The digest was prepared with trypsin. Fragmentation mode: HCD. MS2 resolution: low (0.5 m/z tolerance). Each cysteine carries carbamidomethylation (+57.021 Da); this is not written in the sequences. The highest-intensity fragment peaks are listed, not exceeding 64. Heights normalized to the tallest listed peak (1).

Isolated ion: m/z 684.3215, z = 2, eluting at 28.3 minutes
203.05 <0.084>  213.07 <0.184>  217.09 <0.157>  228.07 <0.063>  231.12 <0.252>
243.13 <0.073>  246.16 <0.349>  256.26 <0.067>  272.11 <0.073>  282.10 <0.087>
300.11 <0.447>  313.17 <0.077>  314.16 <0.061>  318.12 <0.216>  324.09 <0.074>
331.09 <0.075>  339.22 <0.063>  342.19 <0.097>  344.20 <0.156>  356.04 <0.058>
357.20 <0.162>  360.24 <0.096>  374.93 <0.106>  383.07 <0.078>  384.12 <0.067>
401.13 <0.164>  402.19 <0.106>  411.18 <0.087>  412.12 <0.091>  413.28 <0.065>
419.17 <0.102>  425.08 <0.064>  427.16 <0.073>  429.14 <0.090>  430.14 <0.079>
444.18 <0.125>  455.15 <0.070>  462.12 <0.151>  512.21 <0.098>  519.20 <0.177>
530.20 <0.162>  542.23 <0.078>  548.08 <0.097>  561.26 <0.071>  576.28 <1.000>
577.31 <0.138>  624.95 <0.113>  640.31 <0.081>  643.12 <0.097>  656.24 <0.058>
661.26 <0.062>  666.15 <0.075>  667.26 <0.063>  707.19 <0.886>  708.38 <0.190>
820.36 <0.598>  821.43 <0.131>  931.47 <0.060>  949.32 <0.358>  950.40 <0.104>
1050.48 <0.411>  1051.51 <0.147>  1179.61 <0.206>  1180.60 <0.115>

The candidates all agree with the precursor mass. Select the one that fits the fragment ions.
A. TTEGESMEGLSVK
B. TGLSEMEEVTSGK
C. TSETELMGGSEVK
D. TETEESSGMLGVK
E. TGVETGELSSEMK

TSETELMGGSEVK, candidate C. Matched b and y ions by option: 3 for A, 2 for B, 15 for C, 4 for D and 1 for E.

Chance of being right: 99%
Fragment matches: 228.07 = y2-H2O+, 246.16 = y2+, 300.11 = b3-H2O+, 318.12 = b3+, 357.20 = y3-H2O+, 401.13 = b4-H2O+, 411.18 = y8++, 419.17 = b4+, 444.18 = y4-H2O+, 462.12 = y4+, 519.20 = y5+, 530.20 = b5-H2O+, 548.08 = b5+, 576.28 = y6+, 577.31 = y6+ iso1, 624.95 = y12-H2O++, 661.26 = b6+, 707.19 = y7+, 708.38 = y7+ iso1, 820.36 = y8+, 821.43 = y8+ iso1, 931.47 = y9-H2O+, 949.32 = y9+, 950.40 = y9+ iso1, 1050.48 = y10+, 1051.51 = y10+ iso1, 1179.61 = y11+, 1180.60 = y11+ iso1